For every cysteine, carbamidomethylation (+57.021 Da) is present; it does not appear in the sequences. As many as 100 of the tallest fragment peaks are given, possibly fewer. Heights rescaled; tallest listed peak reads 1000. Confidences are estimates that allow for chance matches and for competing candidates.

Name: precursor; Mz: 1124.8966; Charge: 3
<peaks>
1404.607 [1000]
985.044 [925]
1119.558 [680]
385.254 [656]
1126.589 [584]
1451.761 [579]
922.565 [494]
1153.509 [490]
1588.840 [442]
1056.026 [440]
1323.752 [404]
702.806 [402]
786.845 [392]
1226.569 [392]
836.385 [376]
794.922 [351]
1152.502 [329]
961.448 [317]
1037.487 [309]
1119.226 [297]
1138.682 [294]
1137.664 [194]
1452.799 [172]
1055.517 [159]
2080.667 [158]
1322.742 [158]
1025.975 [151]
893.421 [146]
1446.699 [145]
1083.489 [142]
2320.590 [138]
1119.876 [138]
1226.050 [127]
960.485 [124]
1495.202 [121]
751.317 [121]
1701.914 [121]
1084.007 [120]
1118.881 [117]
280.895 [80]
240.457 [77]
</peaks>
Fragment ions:
mz,ion
385.254,y3
922.565,y8
1137.664,y10
1322.742,y12
1451.761,y13
1588.840,y14
794.922,y14^2
1701.914,y15
985.044,y18^2
1037.487,b8
1152.502,b9
1404.607,b11
702.806,b11^2
751.317,b12^2
786.845,b13^2
836.385,b14^2
961.448,b16^2
1025.975,b17^2
1226.050,b21^2
1153.509,b20-17^2
1118.881,precursor-18^3
1119.226,precursor-17^3
1119.558,precursor-17^3 13C
Best hit: RTFPLCFDDHDPAVIHENASQPEVLVPIR
Assignment confidence: 90%
Mods: only the fixed ones | Precursor error: -1.2 ppm | Source protein: SWI/SNF-related matrix-associated actin-dependent regulator of chromatin subfamily B member 1 (SMARCB1, Q12824) | Protein positions: 162-190 | Taxon: Homo sapiens | Order not shown by the fragments: R1-D8, H10-D11, N18-A19, S20-Q21, P22-V26, P27-R29

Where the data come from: Source species: Homo sapiens. The sample was digested using trypsin. Method used for fragmentation: HCD.